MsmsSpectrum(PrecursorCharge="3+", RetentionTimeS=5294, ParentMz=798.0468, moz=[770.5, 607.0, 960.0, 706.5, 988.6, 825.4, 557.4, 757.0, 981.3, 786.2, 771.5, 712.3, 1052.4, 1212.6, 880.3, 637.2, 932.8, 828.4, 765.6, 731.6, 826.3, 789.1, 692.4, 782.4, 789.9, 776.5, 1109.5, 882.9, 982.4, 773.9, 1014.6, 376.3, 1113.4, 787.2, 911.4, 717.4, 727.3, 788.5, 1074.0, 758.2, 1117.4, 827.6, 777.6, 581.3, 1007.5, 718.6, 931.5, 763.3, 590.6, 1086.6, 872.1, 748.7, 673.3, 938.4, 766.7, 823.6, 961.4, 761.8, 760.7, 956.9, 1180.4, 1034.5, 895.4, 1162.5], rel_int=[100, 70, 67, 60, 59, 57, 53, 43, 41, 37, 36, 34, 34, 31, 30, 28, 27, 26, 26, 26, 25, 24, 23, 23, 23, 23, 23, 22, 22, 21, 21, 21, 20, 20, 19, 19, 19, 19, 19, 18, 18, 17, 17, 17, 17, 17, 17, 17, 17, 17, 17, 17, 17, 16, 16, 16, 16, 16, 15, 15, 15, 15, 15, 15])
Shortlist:
* [TMT6plex]-C[Nethylmaleimide]AEGLVDAVQATDQYC[Nethylmaleimide]AR (confident, 99%)
Modifications: a TMT 6/10/11-plex tag on the N-terminus, N-ethylmaleimide on C1 and N-ethylmaleimide on C16; Formula: C98[13C]4H159N26[15N]O35S2; Mass error: +6.2 ppm; Measured neutral mass: 2391.119 Da; Stretches of unproven order: C1-L5, V6-A8, D13-Q14
Labelled peaks:
m/z 557.4: b8++
m/z 607.0: b9++
m/z 637.2: y4
m/z 706.5: b11++
m/z 757.0: b12++
m/z 828.4: b5
m/z 880.3: y6
m/z 960.0: b15++
m/z 981.3: y7
m/z 982.4: y7 13C
m/z 1052.4: y8
m/z 1074.0: b16++
m/z 1109.5: b17++
m/z 1113.4: b8
m/z 1180.4: y9
m/z 1212.6: b9

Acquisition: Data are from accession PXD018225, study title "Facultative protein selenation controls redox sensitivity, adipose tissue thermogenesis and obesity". Sample species: Mus musculus. Protease for the digest: trypsin. Fragmentation was carried out by CID, with LTQ Orbitrap Velos as the instrument. The fragment scans are low resolution (about ±0.5 m/z).